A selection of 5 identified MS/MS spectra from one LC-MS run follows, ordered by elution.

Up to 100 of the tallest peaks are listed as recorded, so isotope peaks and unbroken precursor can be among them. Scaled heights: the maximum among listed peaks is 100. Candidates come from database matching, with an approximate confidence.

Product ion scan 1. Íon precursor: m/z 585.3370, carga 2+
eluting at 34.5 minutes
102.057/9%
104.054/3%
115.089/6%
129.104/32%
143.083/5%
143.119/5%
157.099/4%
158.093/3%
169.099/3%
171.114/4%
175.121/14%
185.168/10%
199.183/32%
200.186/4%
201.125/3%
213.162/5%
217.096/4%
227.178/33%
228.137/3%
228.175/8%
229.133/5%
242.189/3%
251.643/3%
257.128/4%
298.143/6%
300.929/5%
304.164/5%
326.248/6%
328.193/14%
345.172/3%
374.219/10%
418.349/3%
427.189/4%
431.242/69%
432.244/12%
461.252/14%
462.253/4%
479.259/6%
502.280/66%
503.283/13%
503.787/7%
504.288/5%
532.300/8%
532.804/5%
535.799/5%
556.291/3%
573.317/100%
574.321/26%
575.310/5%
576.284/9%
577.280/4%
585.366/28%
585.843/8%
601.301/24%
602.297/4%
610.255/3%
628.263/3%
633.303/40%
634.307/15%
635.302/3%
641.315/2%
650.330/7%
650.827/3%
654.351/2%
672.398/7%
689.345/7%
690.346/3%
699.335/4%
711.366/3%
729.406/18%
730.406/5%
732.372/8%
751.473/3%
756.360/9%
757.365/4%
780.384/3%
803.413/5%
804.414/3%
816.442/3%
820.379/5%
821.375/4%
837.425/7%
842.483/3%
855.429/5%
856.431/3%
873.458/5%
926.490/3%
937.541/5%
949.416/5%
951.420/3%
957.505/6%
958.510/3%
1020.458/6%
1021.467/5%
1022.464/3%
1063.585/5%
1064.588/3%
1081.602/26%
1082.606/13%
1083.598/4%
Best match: VLDIKPAEER
Probability: 90%
Chemical formula: C51H88N14O17 | Intensity explained: 11% | Protein match: 30S ribosomal protein S1 (rpsA, A0AB35G0T7)
Ion assignments:
* 175.121 = y1
* 304.164 = y2
* 601.301 = y5
* 842.483 = y7
* 957.505 = y8
* 479.259 = y8^2
* 535.799 = y9^2
* 213.162 = b2
* 328.193 = b3
* 158.093 = y1-17
* 185.168 = a2
* 102.057 = Imm-E
* 958.510 = y8 M+1

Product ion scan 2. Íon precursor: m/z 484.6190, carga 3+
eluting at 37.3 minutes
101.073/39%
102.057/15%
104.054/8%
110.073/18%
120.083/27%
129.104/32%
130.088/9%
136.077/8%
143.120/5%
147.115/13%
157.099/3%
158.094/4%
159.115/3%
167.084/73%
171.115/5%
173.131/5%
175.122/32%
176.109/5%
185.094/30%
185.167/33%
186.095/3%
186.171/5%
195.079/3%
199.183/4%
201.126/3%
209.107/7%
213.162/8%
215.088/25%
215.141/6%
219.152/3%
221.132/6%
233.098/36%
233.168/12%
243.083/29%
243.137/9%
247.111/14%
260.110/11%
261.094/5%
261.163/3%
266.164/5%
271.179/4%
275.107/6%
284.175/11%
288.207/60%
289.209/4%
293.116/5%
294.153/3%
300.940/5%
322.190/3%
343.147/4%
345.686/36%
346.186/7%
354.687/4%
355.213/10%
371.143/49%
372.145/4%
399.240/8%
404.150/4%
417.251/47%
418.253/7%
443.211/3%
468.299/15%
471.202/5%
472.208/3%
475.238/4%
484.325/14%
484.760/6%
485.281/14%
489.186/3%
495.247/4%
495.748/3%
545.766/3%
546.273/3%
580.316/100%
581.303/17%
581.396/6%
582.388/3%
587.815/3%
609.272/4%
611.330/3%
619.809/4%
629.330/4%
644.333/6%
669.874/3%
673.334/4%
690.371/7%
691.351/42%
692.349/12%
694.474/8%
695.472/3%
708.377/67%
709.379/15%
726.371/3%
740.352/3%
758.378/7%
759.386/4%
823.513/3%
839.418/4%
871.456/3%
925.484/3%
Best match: LKDSNAELLLAHK
Probability: 90%
Chemical formula: C64H110N18O20 | Intensity explained: 12% | Protein match: PTS cellobiose transporter subunit IIA (KII88_03080, A0AB35FXZ0)
Ion assignments:
* 147.115 = y1
* 284.175 = y2
* 355.213 = y3
* 468.299 = y4
* 694.474 = y6
* 823.513 = y7
* 629.330 = b6
* 758.378 = b7
* 871.456 = b8
* 129.104 = y1-18
* 130.088 = y1-17
* 266.164 = y2-18
* 102.057 = Imm-E
* 110.073 = Imm-H
* 695.472 = y6 M+1
* 759.386 = b7 M+1
Likely co-fragmented peptide: EMQYELR (2+, m/z 484.73): y1 175.122, b2 261.094, y2 288.207, y3 417.251, y4 580.316, y5 708.377, y6 839.418

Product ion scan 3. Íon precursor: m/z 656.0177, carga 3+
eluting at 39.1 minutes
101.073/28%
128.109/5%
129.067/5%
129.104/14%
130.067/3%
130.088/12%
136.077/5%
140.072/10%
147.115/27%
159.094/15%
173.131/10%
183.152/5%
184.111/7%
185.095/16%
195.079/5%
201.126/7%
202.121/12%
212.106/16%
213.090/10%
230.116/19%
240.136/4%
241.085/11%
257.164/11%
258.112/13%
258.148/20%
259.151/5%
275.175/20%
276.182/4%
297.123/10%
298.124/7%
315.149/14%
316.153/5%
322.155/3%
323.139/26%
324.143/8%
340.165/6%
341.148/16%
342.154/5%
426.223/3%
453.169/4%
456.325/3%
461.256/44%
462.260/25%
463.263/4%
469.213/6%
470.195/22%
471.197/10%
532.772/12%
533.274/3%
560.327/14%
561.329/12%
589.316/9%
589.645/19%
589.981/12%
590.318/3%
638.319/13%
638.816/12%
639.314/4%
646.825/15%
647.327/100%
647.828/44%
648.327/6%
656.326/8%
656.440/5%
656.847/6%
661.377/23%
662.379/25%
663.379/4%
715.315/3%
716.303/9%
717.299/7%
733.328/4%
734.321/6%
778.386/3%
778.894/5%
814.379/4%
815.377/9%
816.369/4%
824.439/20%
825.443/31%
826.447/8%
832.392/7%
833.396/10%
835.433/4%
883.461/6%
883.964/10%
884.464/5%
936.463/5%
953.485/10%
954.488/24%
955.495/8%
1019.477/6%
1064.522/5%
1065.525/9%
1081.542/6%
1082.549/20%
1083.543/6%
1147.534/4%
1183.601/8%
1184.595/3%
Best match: VTPLDEKTDLDAGHVVEK
Probability: 90%
Chemical formula: C85H140N22O31 | Intensity explained: 16% | Protein match: Methionyl-tRNA formyltransferase (fmt, A0AB35FYJ5)
Ion assignments:
* 147.115 = y1
* 1082.549 = y10
* 1183.601 = y11
* 778.386 = y14^2
* 883.461 = y16^2
* 201.126 = b2
* 129.104 = y1-18
* 130.088 = y1-17
* 258.148 = y2-18
* 130.067 = y2-17^2
* 1065.525 = y10-17
* 532.772 = y10-18^2
* 173.131 = a2
* 259.151 = y2-18 M+1
* 533.274 = y10-18^2 M+1
* 778.894 = y14^2 M+1
* 883.964 = y16^2 M+1
* 884.464 = y16^2 M+2
* 1083.543 = y10 M+1
* 1184.595 = y11 M+1

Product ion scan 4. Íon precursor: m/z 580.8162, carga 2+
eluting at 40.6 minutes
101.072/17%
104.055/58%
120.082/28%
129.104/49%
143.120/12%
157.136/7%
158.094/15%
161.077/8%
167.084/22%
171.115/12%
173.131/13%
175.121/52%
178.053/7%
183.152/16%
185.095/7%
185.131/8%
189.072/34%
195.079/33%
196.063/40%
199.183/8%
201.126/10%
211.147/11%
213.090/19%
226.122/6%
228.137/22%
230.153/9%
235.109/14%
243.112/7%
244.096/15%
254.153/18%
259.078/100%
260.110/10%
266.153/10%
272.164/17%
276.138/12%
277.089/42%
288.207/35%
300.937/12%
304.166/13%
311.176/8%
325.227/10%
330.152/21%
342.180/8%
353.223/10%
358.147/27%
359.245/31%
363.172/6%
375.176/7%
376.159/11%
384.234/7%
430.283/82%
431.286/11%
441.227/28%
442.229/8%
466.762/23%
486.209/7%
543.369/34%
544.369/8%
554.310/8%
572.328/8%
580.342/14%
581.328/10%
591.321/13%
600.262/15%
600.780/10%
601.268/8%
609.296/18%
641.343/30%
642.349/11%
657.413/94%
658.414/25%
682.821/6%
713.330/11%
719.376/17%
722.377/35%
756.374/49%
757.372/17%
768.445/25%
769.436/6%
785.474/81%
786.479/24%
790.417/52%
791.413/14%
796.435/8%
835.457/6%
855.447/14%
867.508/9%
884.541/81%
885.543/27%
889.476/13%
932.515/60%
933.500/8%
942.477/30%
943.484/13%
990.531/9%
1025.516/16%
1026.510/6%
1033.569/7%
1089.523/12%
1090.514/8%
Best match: EM[+15.9949]VQNIAALR
Probability: 99%
Chemical formula: C48H85N15O16S | Intensity explained: 46%
Ion assignments:
* 175.121 = y1
* 288.207 = y2
* 359.245 = y3
* 430.283 = y4
* 543.369 = y5
* 657.413 = y6
* 785.474 = y7
* 884.541 = y8
* 277.089 = b2
* 376.159 = b3
* 158.094 = y1-17
* 768.445 = y7-17
* 867.508 = y8-17
* 213.090 = b2-64
* 259.078 = b2-18
* 358.147 = b3-18
* 486.209 = b4-18
* 157.136 = internal-IA-28
* 185.131 = internal-IA
* 228.137 = internal-VQ
* 243.112 = internal-QN
* 342.180 = internal-VQN
* 375.176 = internal-M[+15.9949]VQ
* 101.072 = Imm-Q
* 104.055 = Imm-M
* 431.286 = y4 M+1
* 544.369 = y5 M+1
* 658.414 = y6 M+1
* 786.479 = y7 M+1
* 885.543 = y8 M+1
Likely co-fragmented peptide: GLTVAQSTDLR (2+, m/z 580.82): b2 171.115, b3 272.164, y5 591.321, y6 719.376, y7 790.417, y9 990.531

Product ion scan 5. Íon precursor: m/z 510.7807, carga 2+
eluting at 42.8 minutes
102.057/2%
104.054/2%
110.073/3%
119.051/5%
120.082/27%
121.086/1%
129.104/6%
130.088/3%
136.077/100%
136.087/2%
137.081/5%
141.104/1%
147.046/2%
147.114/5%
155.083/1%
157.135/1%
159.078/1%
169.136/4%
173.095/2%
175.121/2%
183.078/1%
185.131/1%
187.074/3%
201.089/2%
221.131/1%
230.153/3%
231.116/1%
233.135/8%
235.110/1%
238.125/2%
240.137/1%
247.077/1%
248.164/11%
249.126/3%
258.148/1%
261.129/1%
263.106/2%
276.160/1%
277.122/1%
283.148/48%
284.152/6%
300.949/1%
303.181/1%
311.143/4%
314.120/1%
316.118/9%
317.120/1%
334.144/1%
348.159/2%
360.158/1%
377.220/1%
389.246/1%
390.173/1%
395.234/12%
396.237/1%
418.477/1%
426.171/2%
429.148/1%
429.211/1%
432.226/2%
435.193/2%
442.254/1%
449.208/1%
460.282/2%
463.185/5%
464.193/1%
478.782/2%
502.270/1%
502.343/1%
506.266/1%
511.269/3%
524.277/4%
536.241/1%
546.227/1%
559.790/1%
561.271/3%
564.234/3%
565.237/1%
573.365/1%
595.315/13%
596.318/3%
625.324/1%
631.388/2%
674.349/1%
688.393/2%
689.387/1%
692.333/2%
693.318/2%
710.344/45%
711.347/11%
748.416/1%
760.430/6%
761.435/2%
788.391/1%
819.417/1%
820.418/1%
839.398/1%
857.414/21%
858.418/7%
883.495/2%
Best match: M[+15.9949]IEETLLR
Probability: 90%
Chemical formula: C43H77N11O15S | Intensity explained: 7%
Ion assignments:
* 175.121 = y1
* 502.343 = y4
* 631.388 = y5
* 760.430 = y6
* 261.129 = b2
* 390.173 = b3
* 233.135 = a2
* 478.782 = precursor-64^2
* 502.270 = precursor-17^2
* 102.057 = Imm-E
* 104.054 = Imm-M
* 761.435 = y6 M+1
Likely co-fragmented peptide: YFDAEFTK (2+, m/z 510.74): y1 147.114, y2 248.164, b2 311.143, y3 395.234, b3 426.171, y4 524.277, y5 595.315, y6 710.344, y7 857.414

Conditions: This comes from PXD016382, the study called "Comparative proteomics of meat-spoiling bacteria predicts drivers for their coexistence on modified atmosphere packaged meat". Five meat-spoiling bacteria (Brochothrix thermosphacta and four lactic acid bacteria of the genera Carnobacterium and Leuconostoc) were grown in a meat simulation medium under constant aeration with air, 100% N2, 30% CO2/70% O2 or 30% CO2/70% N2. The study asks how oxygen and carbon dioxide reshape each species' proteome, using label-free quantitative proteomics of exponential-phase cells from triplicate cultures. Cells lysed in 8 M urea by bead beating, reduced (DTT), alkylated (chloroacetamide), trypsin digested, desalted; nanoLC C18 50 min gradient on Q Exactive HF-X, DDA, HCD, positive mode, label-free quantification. The proteins underwent trypsin digestion. Acquired on Q Exactive HF-X with HCD.